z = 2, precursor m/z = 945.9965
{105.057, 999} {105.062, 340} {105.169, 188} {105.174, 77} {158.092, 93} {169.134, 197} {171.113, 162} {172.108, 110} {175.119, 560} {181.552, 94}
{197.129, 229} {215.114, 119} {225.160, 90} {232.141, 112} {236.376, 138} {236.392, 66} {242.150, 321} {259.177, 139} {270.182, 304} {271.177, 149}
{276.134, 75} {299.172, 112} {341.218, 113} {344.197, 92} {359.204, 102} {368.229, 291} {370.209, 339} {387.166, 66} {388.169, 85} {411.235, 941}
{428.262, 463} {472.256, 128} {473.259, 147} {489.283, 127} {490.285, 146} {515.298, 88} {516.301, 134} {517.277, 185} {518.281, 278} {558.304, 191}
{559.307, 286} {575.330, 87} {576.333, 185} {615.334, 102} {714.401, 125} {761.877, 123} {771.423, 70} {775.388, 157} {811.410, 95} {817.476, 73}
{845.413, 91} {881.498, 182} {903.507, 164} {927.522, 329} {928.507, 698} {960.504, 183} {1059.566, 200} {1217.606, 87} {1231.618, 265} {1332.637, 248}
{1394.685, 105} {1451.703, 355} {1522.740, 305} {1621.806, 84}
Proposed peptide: VAVVAGYGDVGKGC[+57.0215]AQALR (confidence 0.99)
Calculated mass: 1889.9782 Da
Precursor error: +0.1 ppm
Cleavages seen: 10 of 18
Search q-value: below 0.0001
Protein match: Adenosylhomocysteinase (AHCY, P23526)
Observed mass: 1889.978 Da
Order not fixed by the main ion series: V1-A2, G8-D9, G11-K12, G13-L18
Identified fragments: 158.092 -> y1-NH3 | 171.113 -> b2 | 175.119 -> y1 | 270.182 -> b3 | 271.177 -> y2-NH3 | 341.218 -> internal-AVVA | 761.877 -> y15++ | 775.388 -> y7 | 811.410 -> y16++ | 960.504 -> y9 | 1059.566 -> y10 | 1231.618 -> y12 | 1394.685 -> y13 | 1451.703 -> y14 | 1522.740 -> y15 | 1621.806 -> y16

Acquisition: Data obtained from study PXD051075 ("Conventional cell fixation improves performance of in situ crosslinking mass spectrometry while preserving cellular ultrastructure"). Species listed for the study: Escherichia coli and Homo sapiens. Experimental condition: strain: A549; material: cells; treatment: no fixation; dose: 1 mM labeling reagent; time: 30 min labeling; medium: Ham's F-12K with 10% FBS. Protease: trypsin. MS/MS on Orbitrap Eclipse, fragmentation by HCD.